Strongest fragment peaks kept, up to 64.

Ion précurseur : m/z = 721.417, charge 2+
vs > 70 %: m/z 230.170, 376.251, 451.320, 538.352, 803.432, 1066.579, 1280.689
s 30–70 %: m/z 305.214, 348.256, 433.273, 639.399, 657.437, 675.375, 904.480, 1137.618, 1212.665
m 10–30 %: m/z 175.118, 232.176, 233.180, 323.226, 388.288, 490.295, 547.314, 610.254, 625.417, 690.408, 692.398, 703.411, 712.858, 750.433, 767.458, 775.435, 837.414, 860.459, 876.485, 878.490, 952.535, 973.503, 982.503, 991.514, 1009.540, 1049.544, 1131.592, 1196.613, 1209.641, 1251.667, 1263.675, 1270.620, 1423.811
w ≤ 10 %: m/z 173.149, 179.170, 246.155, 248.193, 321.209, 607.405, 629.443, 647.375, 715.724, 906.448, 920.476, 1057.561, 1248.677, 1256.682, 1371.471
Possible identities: {"[+304.2071]-AGGGQQTSK[+304.2071]": 0.99}
Chemical formula: C48[13C]14H106N14[15N]4O20; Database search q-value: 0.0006; Taxon: Mus musculus; Precursor neutral mass: 1440.819 Da; Stretches of unproven order: none
Matched peaks:
m/z 305.214: intact tag
m/z 348.256: a1
m/z 376.251: b1
m/z 433.273: b2
m/z 451.320: y1
m/z 490.295: b3
m/z 538.352: y2
m/z 547.314: b4
m/z 639.399: y3
m/z 647.375: a5
m/z 675.375: b5
m/z 750.433: y4-NH3
m/z 767.458: y4
m/z 775.435: a6
m/z 803.432: b6
m/z 876.485: a7
m/z 878.490: y5-NH3
m/z 904.480: b7
m/z 952.535: y6
m/z 973.503: b8-H2O
m/z 991.514: b8
m/z 1049.544: y8-NH3
m/z 1066.579: y8

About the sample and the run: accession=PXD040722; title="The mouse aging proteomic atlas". The sample comes from Mus musculus. Experimental condition: strain: C57BL/6J; genotype: wild type; mixed in run: ages 6, 15, 24 and 30 months. Protease: trypsin. The data come from Orbitrap Fusion Lumos.